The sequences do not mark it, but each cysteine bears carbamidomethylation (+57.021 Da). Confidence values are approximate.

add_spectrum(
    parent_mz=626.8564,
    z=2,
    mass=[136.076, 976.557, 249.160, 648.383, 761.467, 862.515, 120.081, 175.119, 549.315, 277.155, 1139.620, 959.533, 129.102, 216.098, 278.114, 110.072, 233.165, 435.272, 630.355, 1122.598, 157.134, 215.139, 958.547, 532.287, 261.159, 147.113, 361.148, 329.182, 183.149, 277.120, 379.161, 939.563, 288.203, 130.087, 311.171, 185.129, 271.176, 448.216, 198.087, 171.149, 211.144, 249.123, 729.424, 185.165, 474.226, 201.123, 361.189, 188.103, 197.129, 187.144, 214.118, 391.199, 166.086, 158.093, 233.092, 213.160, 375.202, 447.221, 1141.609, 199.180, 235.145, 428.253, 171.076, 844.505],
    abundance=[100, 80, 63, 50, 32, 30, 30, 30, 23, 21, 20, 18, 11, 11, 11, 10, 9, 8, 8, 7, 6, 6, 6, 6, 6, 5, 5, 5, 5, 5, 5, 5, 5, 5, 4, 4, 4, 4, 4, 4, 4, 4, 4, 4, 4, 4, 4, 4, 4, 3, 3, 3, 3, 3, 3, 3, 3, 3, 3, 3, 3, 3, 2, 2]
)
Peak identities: 175.119 -> y1 +R | 288.203 -> y2 +I | 435.272 -> y3 +F | 549.315 -> y4 +N | 648.383 -> y5 +V | 761.467 -> y6 +L | 862.515 -> y7 +T | 976.557 -> y8 +N | 1139.620 -> y9 +Y | 277.155 -> b2 +IY | 391.199 -> b3 +N | 158.093 -> y1-NH3 | 271.176 -> y2-NH3 | 532.287 -> y4-NH3 | 844.505 -> y7-H2O | 958.547 -> y8-H2O | 959.533 -> y8-NH3 | 1122.598 -> y9-NH3 | 249.160 -> a2 | 185.165 -> internal-LV-CO | 187.144 -> internal-TL-CO | 188.103 -> internal-NT-CO | 197.129 -> internal-TL-H2O | 198.087 -> internal-NT-H2O | 213.160 -> internal-LV | 214.118 -> internal-VN | 215.139 -> internal-TL | 216.098 -> internal-NT | 233.165 -> internal-FI-CO | 261.159 -> internal-FI | 278.114 -> internal-YN | 311.171 -> internal-NTL-H2O | 329.182 -> internal-NTL | 361.148 -> internal-YNT-H2O | 361.189 -> internal-VNF | 375.202 -> internal-NFI | 379.161 -> internal-YNT | 428.253 -> internal-NTLV | 120.081 -> imm F | 136.076 -> imm Y
Hits: {"IYNTLVNFIR": "99%"}
Calculated mass: 1251.6976 Da
Explained intensity: 85%
Backbone bonds with an ion: 9 of 9
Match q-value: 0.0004
Order not fixed by the main ion series: none

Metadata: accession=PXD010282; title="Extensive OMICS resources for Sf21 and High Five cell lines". Organisms in this study: Spodoptera frugiperda and Trichoplusia ni. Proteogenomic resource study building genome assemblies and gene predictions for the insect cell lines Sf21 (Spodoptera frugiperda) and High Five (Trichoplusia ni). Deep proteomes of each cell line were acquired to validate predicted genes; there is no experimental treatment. Sample details: strain: Sf21; material: cells; extract: tryptic peptides, high pH reversed-phase prefractionated; method: MaxQuant Andromeda peak list, HCD FTMS. The digestion used trypsin. Fragment m/z values are singly charged equivalents where a charge could be assigned, and as recorded otherwise.